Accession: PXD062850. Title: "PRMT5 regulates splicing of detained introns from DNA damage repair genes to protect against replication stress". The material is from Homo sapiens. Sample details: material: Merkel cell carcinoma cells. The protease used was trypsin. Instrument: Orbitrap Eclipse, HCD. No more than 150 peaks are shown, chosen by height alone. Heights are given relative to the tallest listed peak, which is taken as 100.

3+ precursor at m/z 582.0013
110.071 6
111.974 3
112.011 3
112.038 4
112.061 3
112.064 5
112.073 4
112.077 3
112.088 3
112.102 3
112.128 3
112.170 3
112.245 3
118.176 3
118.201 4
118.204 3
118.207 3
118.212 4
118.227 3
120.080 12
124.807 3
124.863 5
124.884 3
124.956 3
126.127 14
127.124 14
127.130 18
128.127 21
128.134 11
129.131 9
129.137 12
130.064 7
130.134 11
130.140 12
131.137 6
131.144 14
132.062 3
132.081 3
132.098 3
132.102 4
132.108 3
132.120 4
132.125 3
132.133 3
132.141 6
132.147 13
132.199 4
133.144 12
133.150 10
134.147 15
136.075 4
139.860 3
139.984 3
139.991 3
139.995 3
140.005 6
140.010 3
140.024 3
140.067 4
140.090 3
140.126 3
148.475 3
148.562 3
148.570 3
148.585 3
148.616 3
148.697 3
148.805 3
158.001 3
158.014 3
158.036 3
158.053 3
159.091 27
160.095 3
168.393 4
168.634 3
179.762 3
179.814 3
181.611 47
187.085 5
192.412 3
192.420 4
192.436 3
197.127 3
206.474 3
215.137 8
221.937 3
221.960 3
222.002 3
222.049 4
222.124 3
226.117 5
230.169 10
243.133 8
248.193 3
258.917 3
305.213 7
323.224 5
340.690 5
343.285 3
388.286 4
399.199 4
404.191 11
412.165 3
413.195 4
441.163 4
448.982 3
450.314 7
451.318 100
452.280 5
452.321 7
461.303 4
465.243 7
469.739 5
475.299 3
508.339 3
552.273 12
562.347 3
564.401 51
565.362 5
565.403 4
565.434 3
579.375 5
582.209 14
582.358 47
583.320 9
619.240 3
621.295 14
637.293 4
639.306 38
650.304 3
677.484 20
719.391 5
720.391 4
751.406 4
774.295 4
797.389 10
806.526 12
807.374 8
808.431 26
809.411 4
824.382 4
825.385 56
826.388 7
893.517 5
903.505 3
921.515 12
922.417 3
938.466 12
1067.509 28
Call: [+304.2071]-C[+57.0215]SSWIELIK[+304.2071]
Match confidence: high, 99%
Monoisotopic mass: 1742.9886 Da; Precursor error: -3.8 ppm; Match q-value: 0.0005; Order not fixed by the main ion series: none
Annotated peaks:
- 126.127: reporter
- 127.124: reporter
- 127.130: reporter
- 128.127: reporter
- 128.134: reporter
- 129.131: reporter
- 129.137: reporter
- 130.134: reporter
- 130.140: reporter
- 131.137: reporter
- 131.144: reporter
- 132.141: reporter
- 132.147: reporter
- 133.144: reporter
- 133.150: reporter
- 134.147: reporter
- 159.091: imm W
- 160.095: imm W 13C
- 215.137: int. IE-CO
- 243.133: int. IE
- 305.213: whole tag
- 451.318: y_1+
- 452.321: y_1+ 13C
- 465.243: b_1+
- 552.273: b_2+
- 564.401: y_2+
- 565.403: y_2+ 13C
- 621.295: b_3-H2O+
- 639.306: b_3+
- 677.484: y_3+
- 797.389: a_4+
- 806.526: y_4+
- 807.374: b_4-H2O+
- 825.385: b_4+
- 826.388: b_4+ 13C
- 938.466: b_5+
- 1067.509: b_6+